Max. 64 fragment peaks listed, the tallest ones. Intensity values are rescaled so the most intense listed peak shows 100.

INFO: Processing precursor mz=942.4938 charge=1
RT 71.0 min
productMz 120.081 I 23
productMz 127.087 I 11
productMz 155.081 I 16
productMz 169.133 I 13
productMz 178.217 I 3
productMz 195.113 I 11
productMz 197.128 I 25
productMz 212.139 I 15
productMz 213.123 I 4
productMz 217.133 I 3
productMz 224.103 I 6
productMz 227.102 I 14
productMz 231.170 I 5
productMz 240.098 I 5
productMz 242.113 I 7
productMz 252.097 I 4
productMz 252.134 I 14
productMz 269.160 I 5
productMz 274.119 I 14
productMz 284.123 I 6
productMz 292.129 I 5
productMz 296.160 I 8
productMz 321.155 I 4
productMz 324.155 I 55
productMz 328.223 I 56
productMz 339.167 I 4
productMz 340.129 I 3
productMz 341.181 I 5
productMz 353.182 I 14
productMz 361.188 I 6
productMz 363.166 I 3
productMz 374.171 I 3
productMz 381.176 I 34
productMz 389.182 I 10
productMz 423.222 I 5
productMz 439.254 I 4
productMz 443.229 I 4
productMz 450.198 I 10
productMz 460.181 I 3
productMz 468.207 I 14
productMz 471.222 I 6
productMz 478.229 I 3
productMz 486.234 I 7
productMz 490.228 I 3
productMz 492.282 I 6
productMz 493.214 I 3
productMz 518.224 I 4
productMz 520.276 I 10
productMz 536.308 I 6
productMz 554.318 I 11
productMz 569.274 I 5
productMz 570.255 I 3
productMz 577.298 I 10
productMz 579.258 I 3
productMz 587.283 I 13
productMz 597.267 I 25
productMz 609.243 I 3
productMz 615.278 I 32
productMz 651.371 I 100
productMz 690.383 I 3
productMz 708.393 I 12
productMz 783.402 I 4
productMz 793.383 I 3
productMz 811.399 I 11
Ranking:
1) FSGPPEPVL, secure
Intensity explained: 76%
From protein: Protein transport protein Sec23A (SEC23A, Q15436)
Organism: Homo sapiens
Precursor neutral mass: 941.487 Da
Order not shown by the fragments: F1-S2
Ions assigned: [(120.081, "imm F"), (127.087, "GP-CO internal"), (155.081, "GP internal"), (169.133, "PV-CO internal"), (195.113, "PP internal"), (197.128, "PV internal"), (224.103, "SGP-H2O internal"), (227.102, "PE internal"), (231.170, "y2"), (242.113, "SGP internal"), (252.134, "GPP internal"), (292.129, "b3"), (324.155, "PPE internal"), (328.223, "y3"), (339.167, "SGPP internal"), (361.188, "a4"), (381.176, "GPPE internal"), (389.182, "b4"), (423.222, "PEPV internal"), (439.254, "y4-H2O"), (486.234, "b5"), (520.276, "PPEPV internal"), (536.308, "y5-H2O"), (554.318, "y5"), (587.283, "a6"), (597.267, "b6-H2O"), (615.278, "b6"), (651.371, "y6"), (690.383, "y7-H2O"), (708.393, "y7"), (783.402, "a8"), (793.383, "b8-H2O"), (811.399, "b8")]

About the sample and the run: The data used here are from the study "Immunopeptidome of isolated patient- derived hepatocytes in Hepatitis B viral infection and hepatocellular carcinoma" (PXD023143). The sample originates from Homo sapiens. The sample: extract: HLA-I bound peptides (immunoprecipitation). Data were acquired on peptides that had not been treated with a protease. Fragmentation by HCD; spectra measured on Orbitrap Fusion Lumos.